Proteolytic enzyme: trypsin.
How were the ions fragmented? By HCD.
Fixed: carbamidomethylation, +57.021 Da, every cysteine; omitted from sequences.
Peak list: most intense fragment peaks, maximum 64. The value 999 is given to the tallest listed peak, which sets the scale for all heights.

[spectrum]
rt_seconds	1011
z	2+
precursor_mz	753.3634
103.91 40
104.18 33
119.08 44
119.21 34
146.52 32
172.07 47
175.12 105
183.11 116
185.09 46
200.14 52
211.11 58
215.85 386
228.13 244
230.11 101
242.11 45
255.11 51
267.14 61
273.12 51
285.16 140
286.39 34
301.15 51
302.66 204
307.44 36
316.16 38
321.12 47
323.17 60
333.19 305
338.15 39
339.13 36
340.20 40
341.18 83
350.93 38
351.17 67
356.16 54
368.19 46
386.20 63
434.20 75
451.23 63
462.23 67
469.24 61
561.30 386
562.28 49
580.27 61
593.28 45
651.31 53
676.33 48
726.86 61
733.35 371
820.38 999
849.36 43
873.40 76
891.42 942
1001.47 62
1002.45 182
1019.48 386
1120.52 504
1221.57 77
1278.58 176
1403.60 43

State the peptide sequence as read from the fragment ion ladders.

Precursor neutral mass is 1504.712 Da (m/z 753.3634, charge state 2+).

y ions: C-terminus first, starting mass water plus a proton (19.018):
y1 175.12: +156.10 = R
y3 333.19: +158.07 = possibly A + S, or G + T (order not shown)
y4 462.23: +129.04 = E
y5 561.30: +99.07 = V
y6 676.33: +115.03 = D
y7 733.35: +57.02 = G
y8 820.38: +87.03 = S
y9 891.42: +71.04 = A
y10 1019.48: +128.06 = Q
y11 1120.52: +101.04 = T
y12 1221.57: +101.05 = T
y13 1278.58: +57.01 = G
Remainder from the last y ion to MH+: 227.14 = possibly A + R, or L/I + N, or Q + V (order not shown)

b series, read from the N-terminus, starting from a proton (1.007):
b2 228.13: +227.12 = possibly A + R, or L/I + N, or Q + V (order not shown)
b3 285.16: +57.03 = G
b4 386.20: +101.04 = T

Combined: [gap 227.12]GTTQASGDVE[gap 158.07]R. These steps give only the mass of each gap.

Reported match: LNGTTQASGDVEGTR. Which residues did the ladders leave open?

LN accounts for the 227.12 gap (calc. 227.127).
GT accounts for the 158.07 gap (calc. 158.069).
Whole peptide: calculated 1504.712 Da, measured 1504.712.

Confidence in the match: firm
Assignments:
  175.12 y1
  333.19 y3
  462.23 y4
  561.30 y5
  676.33 y6
  733.35 y7
  820.38 y8
  891.42 y9
  1019.48 y10
  1120.52 y11
  1221.57 y12
  1278.58 y13
  228.13 b2
  285.16 b3
  386.20 b4
  316.16 y3-NH3
  873.40 y9-H2O
  1001.47 y10-H2O
  1002.45 y10-NH3
  211.11 b2-NH3
  267.14 b3-H2O
  368.19 b4-H2O
  469.24 b5-H2O
  200.14 a2
  172.07 internal NG
  230.11 internal TQ
  255.11 internal NGT-H2O
  273.12 internal NGT
  301.15 internal TQA